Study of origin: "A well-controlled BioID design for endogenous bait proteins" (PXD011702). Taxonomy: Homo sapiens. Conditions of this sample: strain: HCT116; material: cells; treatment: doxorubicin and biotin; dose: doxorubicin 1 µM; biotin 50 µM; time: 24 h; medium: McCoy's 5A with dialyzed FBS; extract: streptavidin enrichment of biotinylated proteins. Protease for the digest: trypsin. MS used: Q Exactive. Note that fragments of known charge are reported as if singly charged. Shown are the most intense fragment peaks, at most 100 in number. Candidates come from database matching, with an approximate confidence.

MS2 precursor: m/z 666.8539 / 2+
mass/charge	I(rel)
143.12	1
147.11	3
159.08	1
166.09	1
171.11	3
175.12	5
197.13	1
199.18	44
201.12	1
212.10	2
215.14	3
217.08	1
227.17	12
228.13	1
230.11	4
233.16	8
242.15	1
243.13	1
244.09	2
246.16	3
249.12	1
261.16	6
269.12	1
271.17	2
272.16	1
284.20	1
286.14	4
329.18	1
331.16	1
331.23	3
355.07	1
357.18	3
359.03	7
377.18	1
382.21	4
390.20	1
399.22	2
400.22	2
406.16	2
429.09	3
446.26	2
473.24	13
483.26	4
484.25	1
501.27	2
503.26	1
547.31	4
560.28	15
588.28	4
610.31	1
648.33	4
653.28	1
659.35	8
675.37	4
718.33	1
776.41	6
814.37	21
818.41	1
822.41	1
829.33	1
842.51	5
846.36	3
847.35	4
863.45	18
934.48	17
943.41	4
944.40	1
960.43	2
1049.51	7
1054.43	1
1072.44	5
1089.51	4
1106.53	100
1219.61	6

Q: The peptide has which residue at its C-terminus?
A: K, lysine.

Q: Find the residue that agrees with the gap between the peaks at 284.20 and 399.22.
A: Spacing 115.02 -> aspartate (D), residue mass 115.03.

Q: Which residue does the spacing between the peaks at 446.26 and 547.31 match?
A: The spacing of 101.05 matches threonine (T), whose residue mass is 101.05.

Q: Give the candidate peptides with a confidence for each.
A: {"IIGDASTQTDALK": 0.99}

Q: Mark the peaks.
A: 1106.53 [y11], 199.18 [a2], 863.45 [y8], 934.48 [y9], 227.17 [b2], 1049.51 [y10], 1219.61 [y12], 776.41 [y7], 230.11 [internal TQ], 286.14 [internal IGD], 1089.51 [y11-NH3], 547.31 [y5], 675.37 [y6], 147.11 [y1], 331.23 [y3], 357.18 [internal IGDA], 171.11 [internal IG], 244.09 [internal GDA], 212.10 [internal TQ-H2O], 446.26 [y4], 399.22 [b4], 610.31 [y12++], 159.08 [internal AS], 329.18 [y6-H2O++], 217.08 [internal TD], 143.12 [internal IG-CO], 331.16 [internal TQT], 284.20 [b3]

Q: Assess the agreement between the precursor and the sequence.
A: Expected m/z 666.8539; deviation 0.0 ppm.

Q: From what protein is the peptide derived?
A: Zinc finger MYM-type protein 4 (ZMYM4, Q5VZL5), residues 919 to 931.